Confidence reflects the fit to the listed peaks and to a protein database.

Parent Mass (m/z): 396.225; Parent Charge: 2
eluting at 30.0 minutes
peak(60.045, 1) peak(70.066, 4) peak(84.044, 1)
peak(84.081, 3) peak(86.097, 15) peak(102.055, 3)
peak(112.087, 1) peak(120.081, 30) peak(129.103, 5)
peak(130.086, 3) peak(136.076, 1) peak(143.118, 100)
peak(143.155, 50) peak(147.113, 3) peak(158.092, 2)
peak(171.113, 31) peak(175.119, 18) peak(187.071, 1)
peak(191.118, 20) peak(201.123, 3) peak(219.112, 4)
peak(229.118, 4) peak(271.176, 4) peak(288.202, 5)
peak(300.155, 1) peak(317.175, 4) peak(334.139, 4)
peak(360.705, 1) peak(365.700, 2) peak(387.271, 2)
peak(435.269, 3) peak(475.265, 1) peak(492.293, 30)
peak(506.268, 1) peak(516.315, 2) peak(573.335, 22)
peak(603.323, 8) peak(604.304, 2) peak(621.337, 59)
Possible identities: {"AVEGFLR": "secure, 99%"}
Chemical formula: C36H58N10O10 | Calculated monoisotopic mass: 790.4337 Da | Bonds covered: 6 of 6 | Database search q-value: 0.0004 | Source protein: Uncharacterized protein (SMACR_05354, A0A8S8ZXX8) | Residues: 370-376 | Protein's organism: Sordaria macrospora | Order not shown by the fragments: none
Annotation:
175.12: y1
288.20: y2
435.27: y3
492.29: y4
621.34: y5
360.71: y6^2
171.11: b2
300.16: b3
158.09: y1-17
271.18: y2-17
475.27: y4-17
603.32: y5-18
604.30: y5-17
143.12: a2
187.07: int EG
201.12: int VE-28
229.12: int VE
334.14: int EGF
84.04: imm E-18
86.10: imm L/I
102.06: imm E
112.09: imm R-17
120.08: imm F

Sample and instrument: Sample from Sordaria macrospora. The sample: strain: R19027 (wild type); genotype: wild type; genome: PRJNA391581; material: mycelium; time: 7 days; medium: BMM liquid medium; method: trypsin digestion, pH 8. The digest was prepared with trypsin.